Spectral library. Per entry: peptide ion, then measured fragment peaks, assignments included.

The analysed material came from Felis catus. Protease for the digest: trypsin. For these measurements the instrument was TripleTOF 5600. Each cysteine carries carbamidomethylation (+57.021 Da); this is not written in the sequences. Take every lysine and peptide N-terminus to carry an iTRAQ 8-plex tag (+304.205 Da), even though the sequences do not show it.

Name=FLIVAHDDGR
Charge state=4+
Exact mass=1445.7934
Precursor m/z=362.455
110.0711 / 74 <immonium H>; 136.0845 / 9
139.0871 / 11; 141.0942 / 6
143.1045 / 8; 143.1210 / 7
145.1004 / 14; 149.1173 / 7
152.6090 / 8; 158.0939 / 17 <y1-NH3+>
159.0929 / 7; 163.1069 / 7
167.0797 / 8; 175.1214 / 17 <y1+>
181.1090 / 14; 185.1666 / 19
188.1495 / 16; 190.1560 / 9
192.0767 / 15; 192.1592 / 15
199.1813 / 19; 200.1822 / 11
201.1842 / 23; 203.1832 / 8
205.1888 / 11; 209.1049 / 36
212.1040 / 12; 213.1599 / 8
215.1191 / 14 <y2-NH3+>; 219.1956 / 9
221.1908 / 8; 223.2022 / 6
232.1418 / 100 <y2+>; 233.1691 / 16
234.1666 / 8; 253.0931 / 25
304.2239 / 12; 305.2081 / 27
305.2101 / 78; 312.1394 / 6
324.1288 / 12; 330.1461 / 7 <y3-NH3+>
347.1718 / 28 <y3+>; 348.1680 / 15
350.1097 / 9; 368.1230 / 14 <HDD internal>
417.2950 / 8; 418.2993 / 22
424.2861 / 10 <a1+>; 451.3102 / 14
452.2628 / 10; 452.2831 / 18 <b1+>
462.1899 / 43 <y4+>; 545.3566 / 6
546.3487 / 11; 546.3699 / 7
582.2359 / 7 <y5-NH3+>; 599.2510 / 29 <y5+>
599.2556 / 31; 670.2958 / 8 <y6+>
671.2881 / 24; 671.3246 / 7
769.3578 / 9 <y7+>; 770.3716 / 9
Match confidence: firm